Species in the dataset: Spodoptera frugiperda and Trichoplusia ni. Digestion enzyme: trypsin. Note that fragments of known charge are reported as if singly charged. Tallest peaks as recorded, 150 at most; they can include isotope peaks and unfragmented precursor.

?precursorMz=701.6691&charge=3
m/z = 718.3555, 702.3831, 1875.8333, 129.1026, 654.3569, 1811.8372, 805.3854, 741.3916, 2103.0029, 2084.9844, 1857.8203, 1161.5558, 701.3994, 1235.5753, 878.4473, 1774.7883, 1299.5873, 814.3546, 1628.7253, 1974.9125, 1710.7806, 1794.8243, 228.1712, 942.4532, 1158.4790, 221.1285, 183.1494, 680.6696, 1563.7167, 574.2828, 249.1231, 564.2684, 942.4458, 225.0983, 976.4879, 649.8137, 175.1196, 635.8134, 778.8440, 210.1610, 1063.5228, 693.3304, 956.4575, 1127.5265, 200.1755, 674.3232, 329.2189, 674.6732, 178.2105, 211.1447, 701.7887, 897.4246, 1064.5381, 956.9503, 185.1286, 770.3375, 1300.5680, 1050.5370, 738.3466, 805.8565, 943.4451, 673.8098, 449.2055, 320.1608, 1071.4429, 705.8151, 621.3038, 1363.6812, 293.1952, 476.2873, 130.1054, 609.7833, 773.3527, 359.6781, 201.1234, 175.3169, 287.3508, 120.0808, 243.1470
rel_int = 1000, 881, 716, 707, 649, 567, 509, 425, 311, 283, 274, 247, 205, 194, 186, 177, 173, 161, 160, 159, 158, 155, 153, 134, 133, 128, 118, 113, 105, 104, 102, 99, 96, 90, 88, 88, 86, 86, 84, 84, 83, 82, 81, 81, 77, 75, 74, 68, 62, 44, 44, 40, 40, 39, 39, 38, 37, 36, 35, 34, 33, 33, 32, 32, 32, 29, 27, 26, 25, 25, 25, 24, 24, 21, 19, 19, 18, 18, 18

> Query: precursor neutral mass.
It comes to 2101.985 Da, via (m/z − 1.00728) × 3.

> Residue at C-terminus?
Arginine (R).

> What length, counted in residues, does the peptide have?
The peptide has 19 residues.

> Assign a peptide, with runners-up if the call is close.
KVTFAEQGDGQHSPGEM[Oxidation]LR
ID confidence: 99%

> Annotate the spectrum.
y6 (718.3555); y17 (1875.8333); y6-CH4SO (654.3569); y17-CH4SO (1811.8372); y7 (805.3854); y7-CH4SO (741.3916); precursor (2103.0029); y17-H2O (1857.8203); b11 (1161.5558); y12-CH4SO (1235.5753); y8-CH4SO (878.4473); y16 (1774.7883); y12 (1299.5873); y15^2 (814.3546); y18 (1974.9125); y16-CH4SO (1710.7806); b2 (228.1712); TF-CO internal (221.1285); y15-CH4SO (1563.7167); TF internal (249.1231); y10^2 (564.2684); y8 (942.4458); HS internal (225.0983); b9 (976.4879); b12^2 (649.8137); y1 (175.1196); y14^2 (778.8440); b2-H2O (210.1610); b13^2 (693.3304); y10 (1127.5265); a2 (200.1755); b3 (329.2189); b2-NH3 (211.1447); y14-NH3^2 (770.3375); y15-NH3^2 (805.8565); y8 M+1 (943.4451); TFAE internal (449.2055); TFA internal (320.1608); y13-NH3^2 (705.8151); y5 (621.3038); b4 (476.2873); y6^2 (359.6781); VT internal (201.1234); imm(F) (120.0808)